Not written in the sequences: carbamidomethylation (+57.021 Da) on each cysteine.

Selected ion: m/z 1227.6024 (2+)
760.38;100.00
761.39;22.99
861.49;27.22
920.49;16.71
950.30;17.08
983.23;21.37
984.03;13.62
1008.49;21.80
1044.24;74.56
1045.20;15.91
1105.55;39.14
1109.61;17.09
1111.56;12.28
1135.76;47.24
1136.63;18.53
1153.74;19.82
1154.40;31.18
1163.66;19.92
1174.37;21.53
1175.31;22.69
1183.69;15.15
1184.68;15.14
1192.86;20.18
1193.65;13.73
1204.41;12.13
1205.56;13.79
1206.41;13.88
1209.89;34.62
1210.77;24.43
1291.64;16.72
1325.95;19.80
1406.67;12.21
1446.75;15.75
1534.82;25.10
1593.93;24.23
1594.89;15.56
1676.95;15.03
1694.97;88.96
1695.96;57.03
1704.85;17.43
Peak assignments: y7 at 760.38, y7 iso1 at 761.39, y8 at 861.49, b8 at 920.49, y9 at 1008.49, a10 at 1135.76, y21^2 at 1154.40, b10 at 1163.66, y12 at 1291.64, y13 at 1406.67, b13 at 1446.75, y14 at 1534.82, b14 at 1593.93, b14 iso1 at 1594.89, b15-H2O at 1676.95, b15 at 1694.97, b15 iso1 at 1695.96, y16 at 1704.85
Putative peptide: FFDVQLGIKDPSVFTPPSTCQA
Estimated confidence: 90%
Chemical formula: C112H168N26O34S
Mass error: -1.4 ppm
Share of listed intensity explained: 55%
Protein: Mammalian ependymin-related protein 1 (Epdr1, Q99M71)

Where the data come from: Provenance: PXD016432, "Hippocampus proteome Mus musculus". Taxon: Mus musculus. The protease used was trypsin. The mass spectrometer used was Orbitrap Fusion ETD, with CID as the fragmentation method. The fragment scans are low resolution (about ±0.5 m/z).